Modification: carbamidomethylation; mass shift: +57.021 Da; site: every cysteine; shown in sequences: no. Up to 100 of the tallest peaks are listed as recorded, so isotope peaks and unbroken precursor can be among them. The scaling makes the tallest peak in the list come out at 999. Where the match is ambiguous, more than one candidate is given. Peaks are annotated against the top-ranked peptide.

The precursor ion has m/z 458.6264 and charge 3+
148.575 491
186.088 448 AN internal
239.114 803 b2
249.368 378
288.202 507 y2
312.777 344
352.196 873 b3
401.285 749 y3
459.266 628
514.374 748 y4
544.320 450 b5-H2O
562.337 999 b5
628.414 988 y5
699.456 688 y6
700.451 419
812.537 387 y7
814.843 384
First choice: HTLPILANLLIR
Match probability: 0.99
Modified residues: none; Elemental formula: C64H112N18O15; Intensity explained: 74%; Bonds covered: 8 of 11; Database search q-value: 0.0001; From protein: Beta sliding clamp (dnaN, Q1LSI8); Observed mass: 1372.857 Da; Order not fixed by the main ion series: H1-T2, P4-I5, I11-R12

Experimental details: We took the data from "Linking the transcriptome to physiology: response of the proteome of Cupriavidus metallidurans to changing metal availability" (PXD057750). The analysed material came from Cupriavidus metallidurans CH34. Conditions of this sample: medium: Tris-buffered mineral salt medium with sodium gluconate. The sample was digested using trypsin. The mass spectrometer used was Orbitrap Exploris 480, with HCD as the fragmentation method.